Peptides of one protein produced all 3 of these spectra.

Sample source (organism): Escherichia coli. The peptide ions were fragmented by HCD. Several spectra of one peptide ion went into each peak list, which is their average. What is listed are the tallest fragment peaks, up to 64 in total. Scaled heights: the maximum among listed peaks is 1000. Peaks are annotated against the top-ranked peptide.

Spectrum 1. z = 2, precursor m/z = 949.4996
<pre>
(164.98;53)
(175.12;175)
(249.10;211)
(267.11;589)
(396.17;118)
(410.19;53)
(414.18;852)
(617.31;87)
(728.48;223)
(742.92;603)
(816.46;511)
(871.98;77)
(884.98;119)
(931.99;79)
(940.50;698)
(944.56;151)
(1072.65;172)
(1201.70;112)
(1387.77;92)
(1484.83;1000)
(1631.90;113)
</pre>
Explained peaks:
* 175.12 = y_1+ +R
* 728.48 = y_6+
* 944.56 = y_8+ +TD
* 1072.65 = y_9+ +K
* 1201.70 = y_10+ +E
* 1387.77 = y_11+ +W
* 1484.83 = y_12+ +P
* 742.92 = y_12++
* 1631.90 = y_13+ +F
* 816.46 = y_13++
* 884.98 = y_14++ +H
* 267.11 = b_2+ +EH
* 414.18 = b_3+ +F
* 249.10 = b_2-H2O+
* 396.17 = b_3-H2O+
* 940.50 = p-H2O++
Possible peptides: {"EHFPWEKTDKAQLLR": "99%"}

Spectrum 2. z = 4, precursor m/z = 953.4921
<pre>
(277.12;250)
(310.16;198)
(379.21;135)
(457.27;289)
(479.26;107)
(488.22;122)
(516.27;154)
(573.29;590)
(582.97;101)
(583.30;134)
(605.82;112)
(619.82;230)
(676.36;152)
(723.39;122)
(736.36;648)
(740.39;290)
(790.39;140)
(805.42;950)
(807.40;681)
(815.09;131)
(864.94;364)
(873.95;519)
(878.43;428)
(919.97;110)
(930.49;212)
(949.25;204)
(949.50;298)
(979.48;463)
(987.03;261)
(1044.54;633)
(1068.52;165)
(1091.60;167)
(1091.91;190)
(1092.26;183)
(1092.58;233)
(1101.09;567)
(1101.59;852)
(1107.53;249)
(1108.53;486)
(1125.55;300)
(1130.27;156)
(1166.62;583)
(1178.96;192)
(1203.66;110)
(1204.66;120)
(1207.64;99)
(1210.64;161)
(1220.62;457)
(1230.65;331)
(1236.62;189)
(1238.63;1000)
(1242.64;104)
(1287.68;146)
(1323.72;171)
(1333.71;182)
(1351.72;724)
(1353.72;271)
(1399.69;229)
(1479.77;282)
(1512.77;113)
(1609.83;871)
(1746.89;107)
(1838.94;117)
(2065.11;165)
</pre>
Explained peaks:
* 379.21 = y_3+ +FGR
* 516.27 = y_4+ +H
* 573.29 = y_5+ +G
* 736.36 = y_6+ +Y
* 807.40 = y_7+ +A
* 878.43 = y_8+ +A
* 979.48 = y_9+ +T
* 1108.53 = y_10+ +E
* 1236.62 = y_11+ +K
* 1399.69 = y_12+ +Y
* 1512.77 = y_13+ +I
* 1609.83 = y_14+ +P
* 805.42 = y_14++
* 1746.89 = y_15+ +H
* 873.95 = y_15++
* 582.97 = y_15+++
* 930.49 = y_16++ +L
* 987.03 = y_17++ +L
* 1044.54 = y_18++ +D
* 1101.09 = y_19++ +L
* 1166.62 = y_20++ +M
* 1230.65 = y_21++ +Q
* 1091.60 = y_28+++
* 1178.96 = y_30+++ +FD
* 277.12 = b_2+ +EF
* 1068.52 = b_8+
* 1125.55 = b_9+ +G
* 1238.63 = b_10+ +L
* 619.82 = b_10++
* 1351.72 = b_11+ +I
* 676.36 = b_11++
* 1479.77 = b_12+ +Q
* 740.39 = b_12++
* 1838.94 = b_15+ +MLD
* 919.97 = b_15++
* 2065.11 = b_17+ +LL
* 1101.59 = b_18++ +H
* 864.94 = y_15-H2O++
* 790.39 = b_6-H2O+
* 1107.53 = b_9-H2O+
* 1220.62 = b_10-H2O+
* 1333.71 = b_11-H2O+
* 1092.58 = b_18-H2O++
* 1210.64 = a_10+
* 1323.72 = a_11+
* 949.25 = p-NH3++++
* 479.26 = int. DLLH
* 488.22 = int. QMLD
* 583.30 = y_15+++ iso1
* 949.50 = p-NH3++++ iso1
Possible peptides: {"EFFDLRPYGLIQMLDLLHPIYKETAAYGHFGR": "99%"}

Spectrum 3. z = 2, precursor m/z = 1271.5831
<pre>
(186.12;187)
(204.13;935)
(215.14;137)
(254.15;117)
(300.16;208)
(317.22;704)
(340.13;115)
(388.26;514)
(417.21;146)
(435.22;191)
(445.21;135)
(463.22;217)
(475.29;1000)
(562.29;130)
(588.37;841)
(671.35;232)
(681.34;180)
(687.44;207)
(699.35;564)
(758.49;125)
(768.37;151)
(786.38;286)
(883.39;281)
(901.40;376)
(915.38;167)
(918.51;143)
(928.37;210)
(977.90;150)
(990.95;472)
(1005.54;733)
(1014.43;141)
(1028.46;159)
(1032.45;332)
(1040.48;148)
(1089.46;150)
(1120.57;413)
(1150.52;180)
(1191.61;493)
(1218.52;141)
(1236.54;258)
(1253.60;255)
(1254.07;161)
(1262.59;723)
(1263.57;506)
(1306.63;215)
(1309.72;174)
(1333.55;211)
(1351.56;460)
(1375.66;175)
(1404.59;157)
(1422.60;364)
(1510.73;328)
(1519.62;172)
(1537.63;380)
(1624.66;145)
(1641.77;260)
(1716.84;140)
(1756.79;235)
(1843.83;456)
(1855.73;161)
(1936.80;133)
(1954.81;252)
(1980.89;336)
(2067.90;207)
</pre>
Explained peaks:
* 204.13 = y_2+ +GK
* 317.22 = y_3+ +I
* 388.26 = y_4+ +A
* 475.29 = y_5+ +S
* 588.37 = y_6+ +L
* 687.44 = y_7+ +V
* 918.51 = y_9+ +C[+57.0215]A
* 1005.54 = y_10+ +S
* 1120.57 = y_11+ +N[+0.9840]
* 1191.61 = y_12+ +A
* 1306.63 = y_13+ +D
* 1510.73 = y_15+ +GF
* 1641.77 = y_16+ +M
* 1756.79 = y_17+ +D
* 1843.83 = y_18+ +S
* 1980.89 = y_19+ +H
* 990.95 = y_19++
* 1040.48 = y_20++ +V
* 1150.52 = y_22++ +GY
* 300.16 = b_3+ +EIG
* 463.22 = b_4+ +Y
* 562.29 = b_5+ +V
* 699.35 = b_6+ +H
* 786.38 = b_7+ +S
* 901.40 = b_8+ +D
* 1032.45 = b_9+ +M
* 1089.46 = b_10+ +G
* 1236.54 = b_11+ +F
* 1351.56 = b_12+ +D
* 1422.60 = b_13+ +A
* 1537.63 = b_14+ +N[+0.9840]
* 1624.66 = b_15+ +S
* 1855.73 = b_17+ +C[+57.0215]A
* 928.37 = b_17++
* 1954.81 = b_18+ +V
* 977.90 = b_18++
* 2067.90 = b_19+ +L
* 186.12 = y_2-H2O+
* 445.21 = b_4-H2O+
* 681.34 = b_6-H2O+
* 768.37 = b_7-H2O+
* 883.39 = b_8-H2O+
* 1218.52 = b_11-H2O+
* 1333.55 = b_12-H2O+
* 1404.59 = b_13-H2O+
* 1519.62 = b_14-H2O+
* 1936.80 = b_18-H2O+
* 215.14 = a_2+
* 435.22 = a_4+
* 671.35 = a_6+
* 1262.59 = p-H2O++
* 340.13 = int. HSD
Possible peptides: {"EIGYVHSDMGFDAN[+0.9840]SC[+57.0215]AVLSAIGK": "99%"}

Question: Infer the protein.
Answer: S-adenosylmethionine synthase (metK, P0A817).

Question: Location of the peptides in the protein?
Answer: EIGYVHSDMGFDANSCAVLSAIGK (75-98), EFFDLRPYGLIQMLDLLHPIYKETAAYGHFGR (332-363), EHFPWEKTDKAQLLR (364-378).

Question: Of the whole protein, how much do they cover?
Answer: In residues: 71 of 384, or 18%.